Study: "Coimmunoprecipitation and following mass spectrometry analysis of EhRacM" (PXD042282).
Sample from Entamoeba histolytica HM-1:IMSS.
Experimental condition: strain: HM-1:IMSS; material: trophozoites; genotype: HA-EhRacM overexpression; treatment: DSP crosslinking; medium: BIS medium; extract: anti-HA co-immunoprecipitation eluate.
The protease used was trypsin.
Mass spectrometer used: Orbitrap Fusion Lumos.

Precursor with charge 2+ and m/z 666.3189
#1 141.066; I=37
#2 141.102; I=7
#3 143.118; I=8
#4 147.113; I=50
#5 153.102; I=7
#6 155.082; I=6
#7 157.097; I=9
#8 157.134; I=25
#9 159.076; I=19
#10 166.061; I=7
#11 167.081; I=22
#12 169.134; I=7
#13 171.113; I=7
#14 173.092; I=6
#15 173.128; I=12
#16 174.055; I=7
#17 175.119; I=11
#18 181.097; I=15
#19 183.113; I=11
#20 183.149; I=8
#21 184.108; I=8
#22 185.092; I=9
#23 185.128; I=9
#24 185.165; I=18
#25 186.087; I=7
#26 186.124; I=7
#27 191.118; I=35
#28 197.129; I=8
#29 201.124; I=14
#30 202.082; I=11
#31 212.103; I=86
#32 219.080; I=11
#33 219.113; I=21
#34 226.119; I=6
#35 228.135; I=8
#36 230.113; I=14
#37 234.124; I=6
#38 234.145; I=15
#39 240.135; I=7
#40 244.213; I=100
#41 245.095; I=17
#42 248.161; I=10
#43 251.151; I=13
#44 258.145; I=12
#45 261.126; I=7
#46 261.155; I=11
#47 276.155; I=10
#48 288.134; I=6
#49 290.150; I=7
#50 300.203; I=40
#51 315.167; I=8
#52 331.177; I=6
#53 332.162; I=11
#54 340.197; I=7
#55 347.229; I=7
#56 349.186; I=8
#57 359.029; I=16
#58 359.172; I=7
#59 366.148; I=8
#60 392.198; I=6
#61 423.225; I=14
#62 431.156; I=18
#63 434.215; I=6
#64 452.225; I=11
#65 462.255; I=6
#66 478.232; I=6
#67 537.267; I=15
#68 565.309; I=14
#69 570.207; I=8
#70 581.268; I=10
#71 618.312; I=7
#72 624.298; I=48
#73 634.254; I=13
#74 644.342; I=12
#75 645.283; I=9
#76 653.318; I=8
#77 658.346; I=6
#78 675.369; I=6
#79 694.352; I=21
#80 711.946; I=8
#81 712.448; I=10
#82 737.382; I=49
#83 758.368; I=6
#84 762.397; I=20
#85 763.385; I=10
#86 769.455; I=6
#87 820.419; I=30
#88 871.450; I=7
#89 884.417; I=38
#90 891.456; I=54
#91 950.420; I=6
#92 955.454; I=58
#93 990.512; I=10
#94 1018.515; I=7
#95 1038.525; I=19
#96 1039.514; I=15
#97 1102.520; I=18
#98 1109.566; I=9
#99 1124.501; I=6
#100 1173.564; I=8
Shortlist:
#1 GTAFAM(ox)LSNFEK | 99%
Modified residues: oxidation on M6; Elemental formula: C59H90N14O19S; Calculated mass: 1330.6227 Da; Precursor error: +0.4 ppm; Cleavages seen: 10 of 11; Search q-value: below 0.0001; From protein: TPR repeat protein (EHI_008710, C4M0N5); Position in protein: 247-258; Precursor neutral mass: 1330.623 Da
Peak identities:
141.066  b2-H2O
147.113  y1
159.076  b2
212.103  b3-H2O
230.113  b3
258.145  y2-H2O
276.155  y2
290.150  internal AFA
315.167  internal LSN
332.162  internal AM(ox)L
359.172  b4-H2O
366.148  internal FAM(ox)
423.225  y3
478.232  y8++
537.267  y4
624.298  y5
644.342  b7-CH4SO
737.382  y6
820.419  y7-CH4SO
884.417  y7
891.456  y8-CH4SO
955.454  y8
1038.525  y9-CH4SO
1102.520  y9
1109.566  y10-CH4SO
1173.564  y10